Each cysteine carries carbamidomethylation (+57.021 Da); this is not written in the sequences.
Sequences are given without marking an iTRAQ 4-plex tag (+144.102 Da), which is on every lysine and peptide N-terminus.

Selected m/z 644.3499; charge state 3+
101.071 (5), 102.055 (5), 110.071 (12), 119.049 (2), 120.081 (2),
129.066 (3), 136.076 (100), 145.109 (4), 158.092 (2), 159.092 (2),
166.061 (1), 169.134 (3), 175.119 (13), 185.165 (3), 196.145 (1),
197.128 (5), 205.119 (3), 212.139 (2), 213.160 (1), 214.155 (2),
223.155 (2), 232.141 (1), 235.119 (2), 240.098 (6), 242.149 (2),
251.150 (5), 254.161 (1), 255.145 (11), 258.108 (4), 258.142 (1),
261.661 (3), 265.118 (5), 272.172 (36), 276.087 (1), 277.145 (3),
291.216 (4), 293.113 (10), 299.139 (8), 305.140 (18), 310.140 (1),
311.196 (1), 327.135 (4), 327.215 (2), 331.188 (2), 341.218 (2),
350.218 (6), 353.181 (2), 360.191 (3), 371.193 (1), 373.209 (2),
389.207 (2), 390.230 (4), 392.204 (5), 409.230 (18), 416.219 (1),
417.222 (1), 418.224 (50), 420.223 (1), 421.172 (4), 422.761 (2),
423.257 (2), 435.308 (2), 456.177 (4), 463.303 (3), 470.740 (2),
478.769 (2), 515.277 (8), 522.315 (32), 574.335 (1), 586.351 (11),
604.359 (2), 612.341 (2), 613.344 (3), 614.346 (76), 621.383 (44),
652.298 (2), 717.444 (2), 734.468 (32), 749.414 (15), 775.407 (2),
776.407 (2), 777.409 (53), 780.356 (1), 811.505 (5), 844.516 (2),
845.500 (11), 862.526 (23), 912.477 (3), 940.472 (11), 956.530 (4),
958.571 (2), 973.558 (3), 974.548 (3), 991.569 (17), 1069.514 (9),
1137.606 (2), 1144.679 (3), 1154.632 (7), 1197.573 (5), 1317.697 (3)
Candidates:
#1 CLPVYYEQLVLHPR [confident]
Modifications: only the fixed ones; Molecular formula: C87[13C]3H139N22[15N]O22S; Bonds covered: 13 of 13; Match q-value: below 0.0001; Species: Mus musculus; Neutral mass: 1930.028 Da
Ion assignments: Imm-Q (101.071), Imm-E (102.055), Imm-H (110.071), Imm-Y (136.076), intact tag (145.109), y1-NH3+ (158.092), internal-PV-CO (169.134), y1+ (175.119), internal-LV-CO (185.165), internal-PV (197.128), y3++ (205.119), internal-LV (213.160), internal-QL-CO (214.155), internal-LH-CO (223.155), internal-HP (235.119), internal-EQ-H2O (240.098), internal-QL (242.149), internal-LH (251.150), y2-H2O+ (254.161), y2-NH3+ (255.145), internal-EQ (258.108), y4++ (261.661), internal-YE-CO (265.118), y2+ (272.172), a1+ (277.145), internal-YE (293.113), internal-YY-CO (299.139), b1+ (305.140), y5++ (311.196), internal-YY (327.135), internal-QLV (341.218), internal-VLH (350.218), internal-EQL-H2O (353.181), internal-PVY (360.191), internal-EQL (371.193), a2+ (390.230), y3-NH3+ (392.204), y3+ (409.230), b2+ (418.224), internal-YEQ (421.172), y7-NH3++ (423.257), internal-YYE (456.177), internal-LVLH (463.303), b3+ (515.277), y4+ (522.315), a4+ (586.351), y5-NH3+ (604.359), b4+ (614.346), y5+ (621.383), internal-PVYYE (652.298), y6-NH3+ (717.444), y6+ (734.468), a5+ (749.414), b5+ (777.409), internal-PVYYEQ (780.356), y7-NH3+ (845.500), y7+ (862.526), a6+ (912.477), b6+ (940.472), y8-H2O+ (973.558), y8-NH3+ (974.548), y8+ (991.569), b7+ (1069.514), y9-NH3+ (1137.606), y9+ (1154.632), b8+ (1197.573), y10+ (1317.697)

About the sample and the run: Sampled organism(s): Mus musculus. Proteins were cut into peptides with trypsin. Instrument | Q Exactive.